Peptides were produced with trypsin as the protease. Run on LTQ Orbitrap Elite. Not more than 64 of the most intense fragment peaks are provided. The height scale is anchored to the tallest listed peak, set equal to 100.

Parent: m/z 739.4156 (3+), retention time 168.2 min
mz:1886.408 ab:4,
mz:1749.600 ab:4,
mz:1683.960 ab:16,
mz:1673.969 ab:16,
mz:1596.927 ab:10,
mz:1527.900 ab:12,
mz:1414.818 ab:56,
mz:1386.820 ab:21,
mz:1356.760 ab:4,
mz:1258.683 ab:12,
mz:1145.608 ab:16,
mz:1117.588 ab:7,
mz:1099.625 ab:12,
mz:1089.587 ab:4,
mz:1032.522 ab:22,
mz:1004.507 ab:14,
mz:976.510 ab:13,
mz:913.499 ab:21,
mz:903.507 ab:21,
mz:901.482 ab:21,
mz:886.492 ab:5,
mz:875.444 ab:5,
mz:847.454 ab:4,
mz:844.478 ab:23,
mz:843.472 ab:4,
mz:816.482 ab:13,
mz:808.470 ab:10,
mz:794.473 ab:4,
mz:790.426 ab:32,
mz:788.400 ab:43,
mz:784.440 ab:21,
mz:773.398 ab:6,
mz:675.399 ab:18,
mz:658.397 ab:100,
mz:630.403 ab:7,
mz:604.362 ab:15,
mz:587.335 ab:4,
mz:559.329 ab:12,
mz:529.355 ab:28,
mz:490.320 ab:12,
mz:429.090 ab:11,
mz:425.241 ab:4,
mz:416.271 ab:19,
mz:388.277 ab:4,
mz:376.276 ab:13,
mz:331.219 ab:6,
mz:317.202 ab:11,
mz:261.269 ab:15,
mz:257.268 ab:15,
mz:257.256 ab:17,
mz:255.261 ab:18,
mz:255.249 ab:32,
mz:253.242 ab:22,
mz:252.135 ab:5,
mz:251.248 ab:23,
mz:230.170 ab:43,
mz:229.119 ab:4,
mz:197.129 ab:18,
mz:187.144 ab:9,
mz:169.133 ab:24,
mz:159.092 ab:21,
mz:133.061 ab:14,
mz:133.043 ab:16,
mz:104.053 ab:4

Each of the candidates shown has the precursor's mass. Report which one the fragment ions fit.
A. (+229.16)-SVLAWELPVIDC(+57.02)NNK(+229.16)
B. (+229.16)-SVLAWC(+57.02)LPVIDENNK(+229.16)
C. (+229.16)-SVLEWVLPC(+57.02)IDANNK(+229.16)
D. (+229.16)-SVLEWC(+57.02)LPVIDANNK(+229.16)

The answer is D, (+229.16)-SVLEWC(+57.02)LPVIDANNK(+229.16). The b and y ion matches total 6 for A, 6 for B, 11 for C and 14 for D.

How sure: probable
Fragment matches: [(133.043, "C(cam) immonium"), (159.092, "W immonium"), (230.170, "cleaved tag"), (317.202, "b1"), (376.276, "y1"), (388.277, "a2"), (416.271, "b2"), (425.241, "internal PVID"), (490.320, "y2"), (529.355, "b3"), (587.335, "y3-NH3"), (604.362, "y3"), (630.403, "a4"), (658.397, "b4"), (675.399, "y4"), (773.398, "y5-NH3"), (790.426, "y5"), (816.482, "a5"), (844.478, "b5"), (903.507, "y6"), (976.510, "a6"), (1004.507, "b6"), (1099.625, "y8"), (1117.588, "b7")]